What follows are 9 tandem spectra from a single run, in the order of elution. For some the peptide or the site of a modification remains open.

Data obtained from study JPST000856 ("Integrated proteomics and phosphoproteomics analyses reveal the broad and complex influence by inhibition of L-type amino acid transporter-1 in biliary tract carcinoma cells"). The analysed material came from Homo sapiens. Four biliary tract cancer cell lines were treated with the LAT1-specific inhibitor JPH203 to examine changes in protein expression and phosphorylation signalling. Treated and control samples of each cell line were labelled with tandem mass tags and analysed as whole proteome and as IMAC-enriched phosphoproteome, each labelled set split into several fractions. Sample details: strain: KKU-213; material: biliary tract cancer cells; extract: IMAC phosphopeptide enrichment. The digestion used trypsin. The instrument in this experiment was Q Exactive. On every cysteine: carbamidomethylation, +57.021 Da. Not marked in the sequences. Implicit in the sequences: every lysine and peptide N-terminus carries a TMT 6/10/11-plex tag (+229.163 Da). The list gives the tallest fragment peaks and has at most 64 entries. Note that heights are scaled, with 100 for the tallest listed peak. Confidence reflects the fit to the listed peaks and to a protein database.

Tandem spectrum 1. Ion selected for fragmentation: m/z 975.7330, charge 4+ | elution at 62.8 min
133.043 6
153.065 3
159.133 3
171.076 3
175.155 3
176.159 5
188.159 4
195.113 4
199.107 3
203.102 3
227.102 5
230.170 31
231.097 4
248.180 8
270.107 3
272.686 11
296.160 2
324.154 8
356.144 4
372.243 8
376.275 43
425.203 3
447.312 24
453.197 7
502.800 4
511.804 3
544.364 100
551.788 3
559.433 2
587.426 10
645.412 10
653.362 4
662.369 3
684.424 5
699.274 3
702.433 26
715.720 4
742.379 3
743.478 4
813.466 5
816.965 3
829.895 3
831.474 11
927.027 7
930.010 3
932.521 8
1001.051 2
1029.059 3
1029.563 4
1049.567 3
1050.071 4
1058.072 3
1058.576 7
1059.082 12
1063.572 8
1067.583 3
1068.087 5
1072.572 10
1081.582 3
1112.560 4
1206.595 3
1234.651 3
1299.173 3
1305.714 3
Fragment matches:
376.275 y1
447.312 y2
544.364 y3
272.686 y3^2
645.412 y4
702.433 y5
831.474 y6
932.521 y7
1206.595 y10
829.895 y14^2
587.426 b1
551.788 b5^2
684.424 y5-H2O
743.478 b3-H3PO4
372.243 b3-H3PO4^2
502.800 b5-H3PO4^2
1305.714 b8-H3PO4
653.362 b8-H3PO4^2
1029.059 b16-H3PO4^2
1072.572 b17-H3PO4^2
1112.560 b17-H2O^2
559.433 a1
813.466 a3
195.113 int. PP
199.107 int. TP
203.102 int. TE-CO
227.102 int. PE
231.097 int. TE
324.154 int. PPE
356.144 int. PEE
453.197 int. PPEE
133.043 immonium C(cam)
230.170 whole tag
1029.563 b16-H3PO4^2 M+1
Proposed peptides:
1) KSS[Phospho]FNVSDVARPEAAGSPPEEGGCTEGTPAK (55%)
2) KS[Phospho]SFNVSDVARPEAAGSPPEEGGCTEGTPAK (35%)
Positional isomers that this scan does not fully resolve.
Protein: Rho GTPase-activating protein 45 (ARHGAP45, Q92619); Location: 576-606

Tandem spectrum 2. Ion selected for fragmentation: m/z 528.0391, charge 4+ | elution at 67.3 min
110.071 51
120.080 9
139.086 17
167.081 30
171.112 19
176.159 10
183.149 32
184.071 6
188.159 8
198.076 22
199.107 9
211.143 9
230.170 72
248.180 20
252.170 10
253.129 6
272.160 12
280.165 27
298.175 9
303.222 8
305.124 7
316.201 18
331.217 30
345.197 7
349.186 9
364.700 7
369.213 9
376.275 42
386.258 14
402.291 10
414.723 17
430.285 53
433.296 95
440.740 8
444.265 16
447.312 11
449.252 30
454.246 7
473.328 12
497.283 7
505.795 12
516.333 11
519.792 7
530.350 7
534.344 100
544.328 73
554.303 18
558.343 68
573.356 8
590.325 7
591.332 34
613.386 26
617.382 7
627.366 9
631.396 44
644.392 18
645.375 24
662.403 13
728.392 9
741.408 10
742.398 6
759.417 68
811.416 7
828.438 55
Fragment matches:
376.275 y1
433.296 y2
534.344 y3
631.396 y4
316.201 y4^2
331.217 b1
430.285 b2
558.343 b3
645.375 b4
759.417 b5
516.333 y3-H2O
613.386 y4-H2O
627.366 b4-H2O
741.408 b5-H2O
742.398 b5-NH3
828.438 b6-H3PO4
303.222 a1
402.291 a2
530.350 a3
617.382 a4
171.112 int. PT-CO
183.149 int. PI-CO
199.107 int. PT
211.143 int. PI
272.160 int. ISA
280.165 int. PIS-H2O
298.175 int. PIS
369.213 int. PISA
230.170 whole tag
Proposed peptides:
1) TVQSNS[Phospho]PISALAPTGK (99%)
PTMs: phosphorylation on S6; Precursor error: -0.5 ppm; Explained intensity: 62%; Protein: Vesicle-associated membrane protein-associated protein B/C (VAPB, O95292); Location: 201-216; Order not fixed by the main ion series: S6-A12

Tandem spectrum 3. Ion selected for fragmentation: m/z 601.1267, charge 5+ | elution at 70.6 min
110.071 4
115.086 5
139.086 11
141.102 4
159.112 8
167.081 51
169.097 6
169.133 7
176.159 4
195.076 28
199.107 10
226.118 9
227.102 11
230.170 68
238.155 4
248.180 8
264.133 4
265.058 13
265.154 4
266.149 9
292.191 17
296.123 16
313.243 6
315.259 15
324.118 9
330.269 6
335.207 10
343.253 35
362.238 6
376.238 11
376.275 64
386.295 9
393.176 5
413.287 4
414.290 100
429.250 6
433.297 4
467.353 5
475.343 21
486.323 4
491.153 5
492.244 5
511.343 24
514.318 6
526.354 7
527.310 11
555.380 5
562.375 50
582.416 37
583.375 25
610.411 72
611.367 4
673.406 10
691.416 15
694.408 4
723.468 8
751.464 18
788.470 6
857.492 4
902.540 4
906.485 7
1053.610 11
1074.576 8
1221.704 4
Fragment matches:
376.275 y1
475.343 y2
562.375 y3
691.416 y4
788.470 y5
343.253 b1
414.290 b2
511.343 b3
610.411 b4
673.406 y4-H2O
857.492 y6-H3PO4
429.250 y6-H3PO4^2
1053.610 y8-H3PO4
527.310 y8-H3PO4^2
1221.704 y10-H3PO4
902.540 y13-H3PO4^2
315.259 a1
386.295 a2
582.416 a4
141.102 int. AP-CO
169.097 int. AP
199.107 int. PE-CO
226.118 int. PQ
227.102 int. PE
265.058 int. PS[Phospho]
266.149 int. PAP
486.323 int. QK
491.153 int. PS[Phospho]PE
526.354 int. KPA
583.375 int. PQK
751.464 int. PQKPA
230.170 whole tag
Proposed peptides:
1) LAPVPS[Phospho]PEPQKPAPVS[Phospho]PESVK (99%)
PTMs: phosphorylation on S6 and phosphorylation on S16; Precursor error: +0.8 ppm; Explained intensity: 71%; Protein: Chromosome alignment-maintaining phosphoprotein 1 (CHAMP1, Q96JM3); Location: 199-219; Order not fixed by the main ion series: P5-S16

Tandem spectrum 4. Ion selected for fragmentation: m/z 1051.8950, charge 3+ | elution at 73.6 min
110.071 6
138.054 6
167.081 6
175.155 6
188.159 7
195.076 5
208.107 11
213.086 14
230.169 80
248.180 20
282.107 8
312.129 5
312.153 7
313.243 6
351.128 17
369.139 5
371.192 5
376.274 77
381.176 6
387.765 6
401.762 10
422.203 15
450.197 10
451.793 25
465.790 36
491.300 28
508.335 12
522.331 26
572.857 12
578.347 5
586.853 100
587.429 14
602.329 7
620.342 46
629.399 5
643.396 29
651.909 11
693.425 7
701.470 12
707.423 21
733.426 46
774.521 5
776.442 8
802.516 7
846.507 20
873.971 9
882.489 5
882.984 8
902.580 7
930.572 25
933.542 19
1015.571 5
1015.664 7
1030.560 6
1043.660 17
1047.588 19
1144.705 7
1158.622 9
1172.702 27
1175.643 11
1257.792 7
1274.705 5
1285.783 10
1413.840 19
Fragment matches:
376.274 y1
491.300 y2
620.342 y3
733.426 y4
846.507 y5
933.542 y6
1047.588 y7
1175.643 y8
1274.705 y9
587.429 b1
701.470 b2
802.516 b3
401.762 b3^2
930.572 b4
465.790 b4^2
1043.660 b5
522.331 b5^2
1172.702 b6
586.853 b6^2
1285.783 b7
643.396 b7^2
1413.840 b8
707.423 b8^2
602.329 y3-H2O
1030.560 y7-NH3
1158.622 y8-NH3
578.347 b6-NH3^2
774.521 a3
902.580 a4
1015.664 a5
1144.705 a6
1257.792 a7
213.086 int. PD
312.153 int. PDV
371.192 int. QIE
230.169 whole tag
Proposed peptides:
1) KNTQIELQSS[Phospho]PDVQNSLLEDK (80%)
2) KNTQIELQS[Phospho]SPDVQNSLLEDK (20%)
Positional isomers that this scan does not fully resolve.
Protein: Protein TASOR (TASOR, Q9UK61); Location: 1543-1563

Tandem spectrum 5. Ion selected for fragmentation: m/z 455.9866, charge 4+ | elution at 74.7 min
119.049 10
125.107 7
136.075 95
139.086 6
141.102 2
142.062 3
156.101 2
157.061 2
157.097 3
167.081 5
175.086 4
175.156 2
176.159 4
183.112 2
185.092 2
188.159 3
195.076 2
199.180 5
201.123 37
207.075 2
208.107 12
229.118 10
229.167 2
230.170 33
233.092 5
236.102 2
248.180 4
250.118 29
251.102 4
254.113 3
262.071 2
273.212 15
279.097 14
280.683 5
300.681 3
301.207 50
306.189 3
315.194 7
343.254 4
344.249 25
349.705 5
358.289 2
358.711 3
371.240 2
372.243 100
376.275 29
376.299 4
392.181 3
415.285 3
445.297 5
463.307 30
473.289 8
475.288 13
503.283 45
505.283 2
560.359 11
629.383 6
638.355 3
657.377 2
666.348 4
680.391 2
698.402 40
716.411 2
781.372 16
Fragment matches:
376.275 y1
463.307 y2
560.359 y3
280.683 y3^2
301.207 b1
372.243 b2
503.283 b3
666.348 b4
781.372 b5
445.297 y2-H2O
629.383 y4-H3PO4
315.194 y4-H3PO4^2
716.411 y5-H3PO4
358.711 y5-H3PO4^2
273.212 a1
344.249 a2
475.288 a3
638.355 a4
157.097 int. PS-CO
167.081 int. PS-H2O
183.112 int. IS-H2O
185.092 int. PS
201.123 int. IS
229.118 int. DI
251.102 int. YD-CO
279.097 int. YD
392.181 int. YDI
136.075 immonium Y
230.170 whole tag
Proposed peptides:
1) AAMYDIISS[Phospho]PSK (98%)
PTMs: phosphorylation on S9; Precursor error: -1.3 ppm; Explained intensity: 75%; Protein: Nipped-B-like protein (NIPBL, Q6KC79); Location: 342-353; Order not fixed by the main ion series: I6-S9

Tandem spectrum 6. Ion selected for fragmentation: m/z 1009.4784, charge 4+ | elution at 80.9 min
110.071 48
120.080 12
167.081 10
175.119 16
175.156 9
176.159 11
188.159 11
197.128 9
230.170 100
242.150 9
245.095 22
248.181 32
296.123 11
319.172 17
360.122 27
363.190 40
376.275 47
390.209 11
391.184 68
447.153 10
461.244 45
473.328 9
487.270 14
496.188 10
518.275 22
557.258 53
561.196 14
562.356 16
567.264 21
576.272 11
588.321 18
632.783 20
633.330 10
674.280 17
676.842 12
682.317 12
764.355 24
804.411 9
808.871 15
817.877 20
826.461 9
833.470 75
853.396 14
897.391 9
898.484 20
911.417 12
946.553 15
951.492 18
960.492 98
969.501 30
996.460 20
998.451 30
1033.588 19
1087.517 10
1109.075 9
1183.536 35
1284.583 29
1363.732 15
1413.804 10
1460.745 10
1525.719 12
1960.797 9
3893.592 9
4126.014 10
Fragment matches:
175.119 y1
319.172 y3
390.209 y4
461.244 y5
576.272 y6
764.355 y8
911.417 y9
998.451 y10
1183.536 y12
1284.583 y13
1525.719 y15
897.391 b6
996.460 b7
567.264 b8^2
632.783 b9^2
682.317 b10^2
487.270 b3-H2O
588.321 b4-H3PO4
898.484 b7-H3PO4
518.275 b8-H3PO4^2
633.330 b10-H3PO4^2
676.842 b11-H3PO4^2
817.877 b13-H2O^2
853.396 b14-H2O^2
360.122 int. PM[Oxidation]D
447.153 int. PM[Oxidation]DS
561.196 int. PM[Oxidation]DSN
674.280 int. PM[Oxidation]DSNL
110.071 immonium H
120.080 immonium F
230.170 whole tag
Proposed peptides:
1) STST[Phospho]PNVHMVSTTAPM[Oxidation]DSNLIQLTGQSFSTDAAGSR (30%)
2) STS[Phospho]TPNVHMVSTTAPM[Oxidation]DSNLIQLTGQSFSTDAAGSR (25%)
3) ST[Phospho]STPNVHMVSTTAPM[Oxidation]DSNLIQLTGQSFSTDAAGSR (15%)
4) S[Phospho]TSTPNVHMVSTTAPM[Oxidation]DSNLIQLTGQSFSTDAAGSR (15%)
Positional isomers that this scan does not fully resolve.
Protein: Serine/threonine-protein kinase A-Raf (ARAF, P10398); Location: 212-247

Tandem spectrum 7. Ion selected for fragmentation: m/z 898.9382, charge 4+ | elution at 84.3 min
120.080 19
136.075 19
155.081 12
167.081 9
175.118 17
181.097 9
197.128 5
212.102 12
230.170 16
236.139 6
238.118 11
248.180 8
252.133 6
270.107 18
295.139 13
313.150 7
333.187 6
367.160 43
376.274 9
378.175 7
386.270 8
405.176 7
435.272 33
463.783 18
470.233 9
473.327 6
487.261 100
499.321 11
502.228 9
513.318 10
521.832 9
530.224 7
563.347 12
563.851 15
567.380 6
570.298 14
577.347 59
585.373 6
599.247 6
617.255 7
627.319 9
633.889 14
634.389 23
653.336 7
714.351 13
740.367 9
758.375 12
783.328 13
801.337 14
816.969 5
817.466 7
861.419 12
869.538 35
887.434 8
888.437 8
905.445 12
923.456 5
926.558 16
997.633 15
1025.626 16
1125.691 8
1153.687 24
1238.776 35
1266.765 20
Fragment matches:
175.118 y1
333.187 y3
487.261 y5
386.270 b1
869.538 b6
435.272 b6^2
926.558 b7
463.783 b7^2
1025.626 b8
513.318 b8^2
1153.687 b9
577.347 b9^2
1266.765 b10
633.889 b10^2
816.969 b14^2
470.233 y5-NH3
570.298 y6-H3PO4
758.375 y8-H3PO4
905.445 y9-H3PO4
567.380 b3-NH3
997.633 a8
1125.691 a9
1238.776 a10
155.081 int. PG
212.102 int. PGG
252.133 int. PPG
270.107 int. PGD
313.150 int. PGGT
367.160 int. PPGD
530.224 int. PPGDY
617.255 int. PPGDYS
120.080 immonium F
136.075 immonium Y
230.170 whole tag
817.466 b14^2 M+1
Proposed peptides:
1) RVVLGDGVQLPPGDYSTT[Phospho]PGGTLFSTT[Phospho]PGGTR (35%)
2) RVVLGDGVQLPPGDY[Phospho]STTPGGTLFSTT[Phospho]PGGTR (15%)
3) RVVLGDGVQLPPGDYS[Phospho]TTPGGTLFSTT[Phospho]PGGTR (10%)
4) RVVLGDGVQLPPGDYSTTPGGT[Phospho]LFSTT[Phospho]PGGTR (10%)
5) another sequence or form (30%)
Positional isomers that this scan does not fully resolve.

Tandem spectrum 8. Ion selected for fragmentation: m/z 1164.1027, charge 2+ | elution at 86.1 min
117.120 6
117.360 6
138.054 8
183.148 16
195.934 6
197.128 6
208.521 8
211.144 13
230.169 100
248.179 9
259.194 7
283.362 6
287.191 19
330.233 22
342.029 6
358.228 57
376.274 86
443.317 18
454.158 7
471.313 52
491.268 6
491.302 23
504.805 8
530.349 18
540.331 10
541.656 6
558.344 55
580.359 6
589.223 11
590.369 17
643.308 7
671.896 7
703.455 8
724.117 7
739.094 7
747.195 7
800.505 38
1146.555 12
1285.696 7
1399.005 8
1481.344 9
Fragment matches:
376.274 y1
491.302 y2
590.369 y3
703.455 y4
800.505 y5
287.191 b1
358.228 b2
471.313 b3
558.344 b4
1146.555 b10
540.331 b4-H2O
259.194 a1
330.233 a2
443.317 a3
530.349 a4
183.148 int. LP-CO
211.144 int. LP
589.223 int. PGGFDD
230.169 whole tag
Proposed peptides:
1) GALSPGGFDDS[Phospho]TLPLVDK (60%)
2) GALSPGGFDDST[Phospho]LPLVDK (35%)
Positional isomers that this scan does not fully resolve.
Protein: Splicing regulator ARVCF (ARVCF, O00192); Location: 861-878

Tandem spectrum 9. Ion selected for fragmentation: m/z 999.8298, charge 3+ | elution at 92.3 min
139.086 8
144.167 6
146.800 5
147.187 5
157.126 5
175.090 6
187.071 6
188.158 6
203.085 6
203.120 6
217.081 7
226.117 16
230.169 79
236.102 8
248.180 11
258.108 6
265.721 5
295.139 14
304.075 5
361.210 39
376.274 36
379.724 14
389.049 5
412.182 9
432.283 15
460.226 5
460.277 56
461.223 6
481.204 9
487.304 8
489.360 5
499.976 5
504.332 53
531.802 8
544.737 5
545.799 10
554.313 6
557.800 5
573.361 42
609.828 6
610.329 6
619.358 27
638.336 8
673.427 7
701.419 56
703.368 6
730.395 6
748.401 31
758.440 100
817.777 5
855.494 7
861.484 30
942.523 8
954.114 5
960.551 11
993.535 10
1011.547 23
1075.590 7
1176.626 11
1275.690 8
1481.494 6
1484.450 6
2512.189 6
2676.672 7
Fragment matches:
376.274 y1
504.332 y2
619.358 y3
748.401 y4
861.484 y5
960.551 y6
1176.626 y8
1275.690 y9
361.210 b1
460.277 b2
573.361 b3
701.419 b4
758.440 b5
855.494 b6
942.523 b7
487.304 y2-NH3
730.395 y4-H2O
1011.547 b8-H3PO4
432.283 a2
673.427 a4
175.090 int. AM-CO
187.071 int. GE
203.085 int. AM
217.081 int. TD
226.117 int. PQ
258.108 int. GEA
412.182 int. PQGE
230.169 whole tag
Proposed peptides:
1) MVIQGPSS[Phospho]PQGEAMVTDVLEDQK (98%)
PTMs: phosphorylation on S8; Precursor error: +1.1 ppm; Explained intensity: 74%; Protein: TP53-binding protein 1 (TP53BP1, Q12888); Location: 1107-1129; Order not fixed by the main ion series: S8-M14, T16-D17